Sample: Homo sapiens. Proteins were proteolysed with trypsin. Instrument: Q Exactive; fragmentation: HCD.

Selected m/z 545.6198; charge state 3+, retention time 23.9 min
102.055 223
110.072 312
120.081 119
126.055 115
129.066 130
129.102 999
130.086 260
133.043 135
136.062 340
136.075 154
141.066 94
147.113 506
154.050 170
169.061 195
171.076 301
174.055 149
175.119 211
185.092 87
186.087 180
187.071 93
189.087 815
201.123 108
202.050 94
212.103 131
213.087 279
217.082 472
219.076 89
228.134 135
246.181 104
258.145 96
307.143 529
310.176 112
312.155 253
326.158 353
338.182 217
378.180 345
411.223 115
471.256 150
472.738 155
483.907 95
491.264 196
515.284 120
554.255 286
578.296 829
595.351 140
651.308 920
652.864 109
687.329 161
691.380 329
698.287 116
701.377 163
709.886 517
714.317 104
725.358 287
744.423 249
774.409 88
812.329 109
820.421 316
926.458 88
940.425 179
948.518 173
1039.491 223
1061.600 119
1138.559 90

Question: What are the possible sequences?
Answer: SENDKLKEISLAC(+57.02)K
Probability: 99%
Other contenders: none

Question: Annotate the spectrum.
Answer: 102.055 imm. E, 129.102 y1-18, 130.086 y1-17, 133.043 imm. C(cam), 147.113 y1, 189.087 a2, 201.123 internal IS, 217.082 b2, 258.145 internal KE, 307.143 y2, 378.180 y3, 471.256 internal NDKL, 472.738 b8^2+, 491.264 y4, 578.296 y5, 595.351 y10^2+, 652.864 y11^2+, 687.329 b6, 691.380 y6, 701.377 y12-17^2+, 709.886 y12^2+, 774.409 y13^2+, 820.421 y7, 926.458 b8-18, 948.518 y8, 1061.600 y9

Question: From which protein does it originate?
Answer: Isoform 4 of Microtubule-associated protein 4 (MAP4, P27816-4), residues 272 to 285.

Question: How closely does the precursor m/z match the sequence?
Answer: The calculated m/z is 545.6188, so the error is +1.9 ppm.

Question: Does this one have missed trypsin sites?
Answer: The chain stayed uncut after K5 and K7, which makes 2.

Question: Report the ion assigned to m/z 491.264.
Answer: m/z 491.264 is due to y4, that is, the last 4 residues (LACK), charge 1+.